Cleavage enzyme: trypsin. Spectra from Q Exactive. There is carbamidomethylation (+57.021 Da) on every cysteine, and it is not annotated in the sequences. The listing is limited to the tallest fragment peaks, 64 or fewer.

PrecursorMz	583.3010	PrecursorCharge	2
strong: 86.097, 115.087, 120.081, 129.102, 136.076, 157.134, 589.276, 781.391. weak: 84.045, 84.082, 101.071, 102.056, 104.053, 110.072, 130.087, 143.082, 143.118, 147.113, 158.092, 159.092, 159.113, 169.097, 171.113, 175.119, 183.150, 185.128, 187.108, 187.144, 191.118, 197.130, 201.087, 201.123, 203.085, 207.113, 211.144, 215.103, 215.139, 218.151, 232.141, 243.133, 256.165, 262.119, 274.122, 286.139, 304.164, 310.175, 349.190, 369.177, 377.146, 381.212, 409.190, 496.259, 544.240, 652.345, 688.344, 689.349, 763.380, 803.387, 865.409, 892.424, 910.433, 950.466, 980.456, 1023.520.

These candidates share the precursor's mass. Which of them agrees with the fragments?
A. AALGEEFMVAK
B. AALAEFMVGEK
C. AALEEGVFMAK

C. Tally of matched b and y ions: 6 for A, 5 for B and 10 for C.

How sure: secure, 99%
Peak identities: y1 at 147.11, y2 at 218.15, y3 at 349.19, y4 at 496.26, y6 at 652.35, y7 at 781.39, y8 at 910.43, y9 at 1023.52, b2 at 143.08, b3 at 256.17, y1-H2O at 129.10, y1-NH3 at 130.09, y2-NH3 at 201.12, y7-H2O at 763.38, y8-H2O at 892.42, a2 at 115.09, internal-AL-CO at 157.13, internal-AL at 185.13, internal-MA at 203.09, internal-LE-CO at 215.14, internal-LE at 243.13, internal-EGV at 286.14, internal-GVF at 304.16, E-H2O immonium at 84.05, K-NH3 immonium at 84.08, L/I immonium at 86.10, E immonium at 102.06, M immonium at 104.05, F immonium at 120.08